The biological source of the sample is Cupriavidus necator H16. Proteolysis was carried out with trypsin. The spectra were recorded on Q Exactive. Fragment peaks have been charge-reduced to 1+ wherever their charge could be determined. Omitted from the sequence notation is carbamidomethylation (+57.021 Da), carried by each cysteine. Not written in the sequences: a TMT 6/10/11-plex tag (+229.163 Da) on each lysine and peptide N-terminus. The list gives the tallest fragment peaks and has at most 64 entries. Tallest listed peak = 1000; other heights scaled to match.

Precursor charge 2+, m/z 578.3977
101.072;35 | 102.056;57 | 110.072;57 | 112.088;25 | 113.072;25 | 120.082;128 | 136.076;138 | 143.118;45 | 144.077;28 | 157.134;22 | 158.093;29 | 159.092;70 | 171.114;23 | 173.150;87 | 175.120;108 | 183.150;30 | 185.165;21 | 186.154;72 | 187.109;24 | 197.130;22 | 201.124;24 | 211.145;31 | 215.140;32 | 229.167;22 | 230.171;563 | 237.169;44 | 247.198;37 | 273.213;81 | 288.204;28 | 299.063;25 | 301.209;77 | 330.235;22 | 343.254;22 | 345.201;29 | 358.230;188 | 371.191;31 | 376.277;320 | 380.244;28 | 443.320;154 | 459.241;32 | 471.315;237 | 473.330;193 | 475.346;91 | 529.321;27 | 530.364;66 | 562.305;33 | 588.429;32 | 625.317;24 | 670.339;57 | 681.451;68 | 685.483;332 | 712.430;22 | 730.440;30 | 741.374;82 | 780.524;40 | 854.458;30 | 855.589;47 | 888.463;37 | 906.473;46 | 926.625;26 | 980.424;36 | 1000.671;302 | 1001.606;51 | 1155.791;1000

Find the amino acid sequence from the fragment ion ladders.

The neutral mass calculated from the precursor m/z 578.3977 and charge 2+ is 1154.781 Da.

Starting from water plus a proton (19.018), the y series reads from the C-terminus:
y1 376.277: +357.259 = K(+229.16)
y2 475.346: +99.069 = V
y3 588.429: +113.083 = L/I
y4 685.483: +97.054 = P
y6 855.589: +170.106 = tentatively A + V, or G + L/I, order unknown
Gap from the last y ion to MH+: 300.20 = A with the terminal +229.16

b ladder, starting at 1.007 for a proton, read from the N-terminus:
b1 301.209: +300.202 = A with the terminal +229.16
b2 358.230: +57.021 = G
b3 471.315: +113.085 = L/I
b5 681.451: +210.136 = tentatively L/I + P, order unknown
b6 780.524: +99.073 = V
What remains between the final b ion and the whole peptide (MH+, less water)? 357.25 = K(+229.16)

We match the spectrum to AGLPLVK, calculated mass 1154.779 Da. The masses do not tell L from I, so that choice is not read from the ladders.

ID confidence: 0.99
Fragment ions:
- whole tag, 230.171
- a1, 273.213
- b1, 301.209
- a2, 330.235
- b2, 358.230
- y1, 376.277
- a3, 443.320
- b3, 471.315
- y2, 475.346
- y3, 588.429
- b5, 681.451
- y4, 685.483
- b6, 780.524
- y6, 855.589
- prec, 1155.791